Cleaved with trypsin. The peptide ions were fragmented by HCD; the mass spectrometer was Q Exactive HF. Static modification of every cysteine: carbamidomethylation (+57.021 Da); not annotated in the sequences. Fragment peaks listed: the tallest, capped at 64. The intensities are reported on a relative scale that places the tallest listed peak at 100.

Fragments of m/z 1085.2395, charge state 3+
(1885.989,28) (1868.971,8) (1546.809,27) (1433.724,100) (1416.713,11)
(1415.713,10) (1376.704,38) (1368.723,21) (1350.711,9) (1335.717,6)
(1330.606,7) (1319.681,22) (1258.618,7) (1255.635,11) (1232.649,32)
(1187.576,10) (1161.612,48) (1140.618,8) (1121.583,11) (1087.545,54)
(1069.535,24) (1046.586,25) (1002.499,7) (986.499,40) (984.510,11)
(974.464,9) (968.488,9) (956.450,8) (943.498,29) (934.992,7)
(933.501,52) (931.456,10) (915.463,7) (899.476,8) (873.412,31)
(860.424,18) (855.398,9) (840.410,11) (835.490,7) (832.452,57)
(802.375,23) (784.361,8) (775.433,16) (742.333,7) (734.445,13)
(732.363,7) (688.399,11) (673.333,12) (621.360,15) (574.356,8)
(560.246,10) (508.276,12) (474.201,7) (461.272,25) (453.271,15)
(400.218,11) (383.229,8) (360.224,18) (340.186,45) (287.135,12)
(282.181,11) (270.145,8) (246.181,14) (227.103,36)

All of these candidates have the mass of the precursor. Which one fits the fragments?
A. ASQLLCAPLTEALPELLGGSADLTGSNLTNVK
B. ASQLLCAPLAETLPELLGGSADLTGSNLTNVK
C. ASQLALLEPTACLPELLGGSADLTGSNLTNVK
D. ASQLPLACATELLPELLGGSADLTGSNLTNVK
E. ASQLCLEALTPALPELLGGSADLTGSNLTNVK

(E)
How many b and y ions match? 22 for A, 22 for B, 21 for C, 21 for D and 27 for E.

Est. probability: 99%
Fragment annotation: 246.181: y2, 360.224: y3, 461.272: y4, 574.356: y5, 688.399: y6, 775.433: y7, 832.452: y8, 933.501: y9, 1046.586: y10, 1161.612: y11, 1232.649: y12, 1319.681: y13, 1376.704: y14, 1433.724: y15, 1546.809: y16, 1885.989: y19, 943.498: y19++, 287.135: b3, 400.218: b4, 560.246: b5, 673.333: b6, 802.375: b7, 873.412: b8, 986.499: b9, 1087.545: b10, 1255.635: b12, 1368.723: b13, 1415.713: y15-H2O, 1868.971: y19-NH3, 934.992: y19-NH3++, 784.361: b7-H2O, 855.398: b8-H2O, 968.488: b9-H2O, 1069.535: b10-H2O, 1350.711: b13-H2O, 227.103: internal PE, 270.145: internal TPA, 282.181: internal PAL, 340.186: internal LPE, 383.229: internal ALTP, 453.271: internal LPEL, 474.201: internal CLEA, 508.276: internal PALPE, 621.360: internal PALPEL, 1416.713: y15-H2O iso1